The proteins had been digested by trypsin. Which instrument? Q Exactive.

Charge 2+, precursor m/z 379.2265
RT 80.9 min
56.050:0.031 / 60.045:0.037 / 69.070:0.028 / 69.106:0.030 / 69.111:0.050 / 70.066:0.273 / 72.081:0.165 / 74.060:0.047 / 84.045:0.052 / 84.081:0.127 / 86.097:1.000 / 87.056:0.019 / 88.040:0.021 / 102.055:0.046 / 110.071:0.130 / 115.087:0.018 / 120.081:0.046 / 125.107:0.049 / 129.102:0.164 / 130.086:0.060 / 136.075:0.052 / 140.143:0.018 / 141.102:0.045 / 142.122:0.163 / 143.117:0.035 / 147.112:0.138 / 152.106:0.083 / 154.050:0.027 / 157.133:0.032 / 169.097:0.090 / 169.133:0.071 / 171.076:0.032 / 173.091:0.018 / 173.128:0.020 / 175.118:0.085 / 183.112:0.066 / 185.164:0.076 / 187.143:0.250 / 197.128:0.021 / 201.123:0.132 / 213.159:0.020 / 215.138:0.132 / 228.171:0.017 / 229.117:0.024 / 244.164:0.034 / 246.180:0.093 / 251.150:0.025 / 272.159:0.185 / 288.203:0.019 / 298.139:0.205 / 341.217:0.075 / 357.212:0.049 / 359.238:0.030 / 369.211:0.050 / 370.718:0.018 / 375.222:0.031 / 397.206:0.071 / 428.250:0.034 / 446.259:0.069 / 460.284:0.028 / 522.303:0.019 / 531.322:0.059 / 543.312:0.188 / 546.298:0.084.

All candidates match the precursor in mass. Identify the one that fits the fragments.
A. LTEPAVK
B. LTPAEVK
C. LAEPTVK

Option B. Matching b and y ions: 5 for A, 7 for B and 2 for C.

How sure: 0.95
Annotated peaks: Imm-P 70.066 | Imm-V 72.081 | Imm-T 74.060 | Imm-E-H2O 84.045 | Imm-K-NH3 84.081 | Imm-L/I 86.097 | Imm-E 102.055 | y1-H2O 129.102 | y1-NH3 130.086 | internal-PA-CO 141.102 | y1 147.112 | internal-PA 169.097 | a2 187.143 | b2-H2O 197.128 | internal-EV-CO 201.123 | b2 215.138 | y2-H2O 228.171 | internal-EV 229.117 | y2 246.180 | y5 2+ 272.159 | internal-PAE 298.139 | y3-H2O 357.212 | y3 375.222 | internal-PAEV 397.206 | y4-H2O 428.250 | y4 446.259 | y5 543.312